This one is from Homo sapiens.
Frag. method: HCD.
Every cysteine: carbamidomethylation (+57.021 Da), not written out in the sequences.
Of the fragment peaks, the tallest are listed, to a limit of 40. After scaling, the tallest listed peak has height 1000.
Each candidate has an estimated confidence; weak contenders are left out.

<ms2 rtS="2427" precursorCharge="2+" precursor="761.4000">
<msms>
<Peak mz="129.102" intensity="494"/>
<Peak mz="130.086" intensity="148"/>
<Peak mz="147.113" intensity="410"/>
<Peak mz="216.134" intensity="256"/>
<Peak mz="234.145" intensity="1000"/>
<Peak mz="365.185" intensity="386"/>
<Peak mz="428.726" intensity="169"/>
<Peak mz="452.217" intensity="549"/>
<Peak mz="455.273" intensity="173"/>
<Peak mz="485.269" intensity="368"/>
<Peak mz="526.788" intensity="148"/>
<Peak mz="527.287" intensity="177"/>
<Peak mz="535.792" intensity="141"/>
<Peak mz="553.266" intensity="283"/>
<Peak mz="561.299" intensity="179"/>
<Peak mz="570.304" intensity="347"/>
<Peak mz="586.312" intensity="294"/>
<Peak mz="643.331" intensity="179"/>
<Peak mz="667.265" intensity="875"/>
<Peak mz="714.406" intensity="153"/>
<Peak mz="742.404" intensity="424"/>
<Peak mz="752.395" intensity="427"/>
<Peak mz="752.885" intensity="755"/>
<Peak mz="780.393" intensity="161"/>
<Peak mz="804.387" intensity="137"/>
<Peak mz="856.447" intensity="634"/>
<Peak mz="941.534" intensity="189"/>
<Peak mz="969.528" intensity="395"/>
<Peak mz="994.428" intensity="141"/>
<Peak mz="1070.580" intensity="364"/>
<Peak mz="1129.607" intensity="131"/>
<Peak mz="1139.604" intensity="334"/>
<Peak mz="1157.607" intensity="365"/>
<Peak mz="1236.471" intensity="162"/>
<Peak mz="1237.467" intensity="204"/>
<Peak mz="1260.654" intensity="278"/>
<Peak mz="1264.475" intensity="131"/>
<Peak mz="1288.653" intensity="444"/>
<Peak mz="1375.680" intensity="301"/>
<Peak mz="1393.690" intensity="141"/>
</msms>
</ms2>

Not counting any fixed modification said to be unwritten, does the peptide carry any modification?
No modification to report.

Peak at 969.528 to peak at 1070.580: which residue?
That is a gap of 101.052, so it matches threonine (T) (residue mass 101.048).

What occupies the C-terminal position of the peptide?
K, lysine.

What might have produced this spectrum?
RNLAMGVNLTSMSK
Estimated confidence: confident, 99%

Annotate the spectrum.
147.113 [y1], 234.145 [y2], 365.185 [y3], 452.217 [y4], 553.266 [y5], 780.393 [y7], 455.273 [b4], 586.312 [b5], 643.331 [b6], 742.404 [b7], 856.447 [b8], 428.726 [b8++], 969.528 [b9], 485.269 [b9++], 1070.580 [b10], 535.792 [b10++], 1157.607 [b11], 1288.653 [b12], 1375.680 [b13], 129.102 [y1-H2O], 130.086 [y1-NH3], 216.134 [y2-H2O], 526.788 [b10-H2O++], 1139.604 [b11-H2O], 570.304 [b11-H2O++], 714.406 [a7], 941.534 [a9], 1129.607 [a11], 1260.654 [a12], 752.395 [precursor-H2O++], 752.885 [precursor-NH3++], 527.287 [b10-H2O++ isotope]

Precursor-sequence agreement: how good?
Compared with the calculated m/z (761.3974), the error amounts to +3.4 ppm.

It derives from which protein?
Proliferating cell nuclear antigen (PCNA, P12004), residues 64 to 77.